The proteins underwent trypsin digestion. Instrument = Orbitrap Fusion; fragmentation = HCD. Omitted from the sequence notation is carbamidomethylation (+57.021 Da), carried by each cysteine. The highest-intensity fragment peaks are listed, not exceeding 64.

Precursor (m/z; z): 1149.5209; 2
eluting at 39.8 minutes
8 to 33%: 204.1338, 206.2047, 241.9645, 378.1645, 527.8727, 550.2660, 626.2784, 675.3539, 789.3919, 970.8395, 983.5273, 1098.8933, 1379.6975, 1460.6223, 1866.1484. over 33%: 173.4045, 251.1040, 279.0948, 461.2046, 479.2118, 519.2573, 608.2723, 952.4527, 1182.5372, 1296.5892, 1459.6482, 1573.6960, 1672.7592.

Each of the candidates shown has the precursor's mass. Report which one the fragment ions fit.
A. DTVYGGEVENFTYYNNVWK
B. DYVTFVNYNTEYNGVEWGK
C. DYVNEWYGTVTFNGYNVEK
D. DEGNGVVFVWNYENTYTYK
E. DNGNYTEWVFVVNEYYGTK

Option B: DYVTFVNYNTEYNGVEWGK. Count the b and y ions that match: 1 for A, 14 for B, 2 for C, 1 for D and 0 for E.

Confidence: secure, 99%
Peak assignments:
y13: 1573.6960
b4-H2O: 461.2046
y12: 1459.6482
y11: 1296.5892
y4: 519.2573
b5-H2O: 608.2723
a2: 251.1040
y14: 1672.7592
y10: 1182.5372
b4: 479.2118
b2: 279.0948
y8: 952.4527
y7: 789.3919
b5: 626.2784
y6: 675.3539
y2: 204.1338
b3: 378.1645